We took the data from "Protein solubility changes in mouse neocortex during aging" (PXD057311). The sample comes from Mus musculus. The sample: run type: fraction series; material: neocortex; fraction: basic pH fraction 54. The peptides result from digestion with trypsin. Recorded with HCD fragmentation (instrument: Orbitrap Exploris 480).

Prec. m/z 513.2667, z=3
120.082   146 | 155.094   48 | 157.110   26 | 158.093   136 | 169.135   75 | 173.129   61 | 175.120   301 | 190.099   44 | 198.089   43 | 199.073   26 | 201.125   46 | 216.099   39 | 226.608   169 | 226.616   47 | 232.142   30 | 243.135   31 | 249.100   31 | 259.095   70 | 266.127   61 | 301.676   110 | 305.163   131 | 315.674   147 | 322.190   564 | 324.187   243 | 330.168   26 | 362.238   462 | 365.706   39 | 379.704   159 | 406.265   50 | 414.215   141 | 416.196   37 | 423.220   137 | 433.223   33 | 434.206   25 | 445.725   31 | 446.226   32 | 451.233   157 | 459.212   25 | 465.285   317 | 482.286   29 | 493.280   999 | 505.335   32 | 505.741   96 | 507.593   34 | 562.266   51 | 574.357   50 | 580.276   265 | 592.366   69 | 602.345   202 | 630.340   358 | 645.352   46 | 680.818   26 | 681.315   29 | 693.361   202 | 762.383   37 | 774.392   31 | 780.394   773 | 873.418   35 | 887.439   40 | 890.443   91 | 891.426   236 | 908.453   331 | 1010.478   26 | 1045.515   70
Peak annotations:
- y1, 175.120
- y2, 322.190
- y3, 451.233
- y4, 580.276
- y5, 693.361
- y6, 780.394
- y7, 908.453
- y8, 1045.515
- b1, 362.238
- b2, 493.280
- b3, 630.340
- b3 2+, 315.674
- b4 2+, 379.704
- b5 2+, 423.220
- y1-H2O, 157.110
- y1-NH3, 158.093
- y2-NH3, 305.163
- y3-H2O, 433.223
- y3-NH3, 434.206
- y4-H2O, 562.266
- y6-H2O, 762.383
- y7-H2O, 890.443
- y7-NH3, 891.426
- y7-H2O 2+, 445.725
- b5-H2O 2+, 414.215
- a2, 465.285
- a3, 602.345
- parent-NH3 3+, 507.593
- SI-CO internal, 173.129
- QS-H2O internal, 198.089
- SI internal, 201.125
- QS internal, 216.099
- IE internal, 243.135
- EE internal, 259.095
- HQ internal, 266.127
- SIE internal, 330.168
- SIEE internal, 459.212
- imm F, 120.082
- y7-H2O 2+ iso1, 446.226
ID: (tmtpro)-GMHQSIEEFR (prob. 99%)
Modified residues: a TMTpro tag on the N-terminus
Intensity explained: 83%
Bonds covered: 9 of 9
Protein: Plectin (Plec, Q9QXS1)
Residues: 705-714
Taxon: Mus musculus
Neutral mass: 1536.778 Da
Order not shown by the fragments: none